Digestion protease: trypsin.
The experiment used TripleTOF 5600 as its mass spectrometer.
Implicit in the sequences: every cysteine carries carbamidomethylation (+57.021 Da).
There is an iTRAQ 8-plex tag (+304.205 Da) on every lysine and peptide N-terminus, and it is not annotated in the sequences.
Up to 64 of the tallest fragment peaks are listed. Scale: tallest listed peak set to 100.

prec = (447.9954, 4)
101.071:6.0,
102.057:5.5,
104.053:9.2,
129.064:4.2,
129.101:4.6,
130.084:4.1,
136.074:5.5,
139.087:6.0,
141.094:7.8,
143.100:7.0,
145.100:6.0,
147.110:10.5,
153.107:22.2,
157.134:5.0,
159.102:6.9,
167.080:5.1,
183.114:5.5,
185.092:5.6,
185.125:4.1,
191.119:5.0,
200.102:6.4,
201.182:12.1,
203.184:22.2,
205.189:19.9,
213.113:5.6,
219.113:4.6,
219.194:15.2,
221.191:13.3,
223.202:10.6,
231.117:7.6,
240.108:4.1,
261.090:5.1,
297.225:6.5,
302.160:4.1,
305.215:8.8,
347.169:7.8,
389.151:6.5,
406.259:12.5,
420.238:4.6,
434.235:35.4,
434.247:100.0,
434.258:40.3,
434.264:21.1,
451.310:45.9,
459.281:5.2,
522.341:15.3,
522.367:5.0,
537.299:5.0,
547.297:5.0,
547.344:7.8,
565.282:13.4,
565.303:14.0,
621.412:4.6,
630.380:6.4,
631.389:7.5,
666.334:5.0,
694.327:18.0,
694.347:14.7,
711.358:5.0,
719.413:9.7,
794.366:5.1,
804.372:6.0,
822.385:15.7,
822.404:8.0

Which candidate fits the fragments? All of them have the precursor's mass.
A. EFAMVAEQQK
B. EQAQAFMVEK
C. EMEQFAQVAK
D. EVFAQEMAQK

C, peptide EMEQFAQVAK. Ion types: b and y; matched: 2 for A, 2 for B, 6 for C and 2 for D.

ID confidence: 95%
Fragment matches: [(451.310, "y1 +K"), (522.367, "y2 +A"), (621.412, "y3 +V"), (434.258, "b1 +E"), (565.303, "b2 +M"), (694.347, "b3 +E"), (822.404, "b4 +Q"), (547.297, "b2-H2O"), (804.372, "b4-H2O"), (406.259, "a1"), (537.299, "a2"), (666.334, "a3"), (389.151, "MEQ internal"), (101.071, "immonium Q"), (102.057, "immonium E"), (104.053, "immonium M"), (305.215, "whole tag")]